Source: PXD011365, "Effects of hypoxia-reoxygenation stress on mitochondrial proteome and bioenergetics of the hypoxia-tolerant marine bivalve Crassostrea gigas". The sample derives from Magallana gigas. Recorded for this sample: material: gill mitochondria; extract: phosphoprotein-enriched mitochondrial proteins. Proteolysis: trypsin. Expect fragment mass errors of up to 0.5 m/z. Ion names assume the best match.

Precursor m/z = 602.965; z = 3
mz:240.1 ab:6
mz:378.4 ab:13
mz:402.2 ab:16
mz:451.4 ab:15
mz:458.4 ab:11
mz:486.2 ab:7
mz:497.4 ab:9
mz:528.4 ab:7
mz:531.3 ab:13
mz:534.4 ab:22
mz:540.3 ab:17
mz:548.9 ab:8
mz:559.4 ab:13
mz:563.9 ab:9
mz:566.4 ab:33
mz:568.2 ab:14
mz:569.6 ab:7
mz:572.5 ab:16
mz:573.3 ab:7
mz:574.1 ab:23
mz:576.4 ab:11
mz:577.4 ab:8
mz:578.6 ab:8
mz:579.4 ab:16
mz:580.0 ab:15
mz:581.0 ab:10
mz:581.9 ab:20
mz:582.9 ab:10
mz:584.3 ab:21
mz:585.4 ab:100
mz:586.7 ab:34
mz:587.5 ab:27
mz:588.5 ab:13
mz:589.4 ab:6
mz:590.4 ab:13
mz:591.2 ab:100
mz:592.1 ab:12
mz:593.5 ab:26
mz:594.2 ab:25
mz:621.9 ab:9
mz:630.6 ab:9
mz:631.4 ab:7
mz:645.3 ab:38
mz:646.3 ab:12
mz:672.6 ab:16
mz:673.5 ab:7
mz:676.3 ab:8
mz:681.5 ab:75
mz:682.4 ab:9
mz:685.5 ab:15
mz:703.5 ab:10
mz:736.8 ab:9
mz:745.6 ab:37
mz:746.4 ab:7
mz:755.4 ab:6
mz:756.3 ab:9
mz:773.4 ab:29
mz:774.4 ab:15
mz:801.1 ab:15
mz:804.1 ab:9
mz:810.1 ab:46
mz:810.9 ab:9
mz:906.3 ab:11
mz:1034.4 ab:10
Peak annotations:
402.2	y3
531.3	y4
645.3	y5
773.4	y6
451.4	y7++
566.4	y9++
681.5	y11++
745.6	y12++
810.1	y13++
676.3	b6
906.3	b8
1034.4	b9
581.9	b10++
703.5	b12++
755.4	y6-H2O
756.3	y6-NH3
646.3	y5 isotope
774.4	y6 isotope
Sequences that fit:
1. STEKTETEKQNELNR, 99%
Mods: none
Monoisotopic mass: 1805.8755 Da
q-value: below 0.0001
Residues the ladder does not order: S1-T2, T5-E6, T7-E8, L13-R15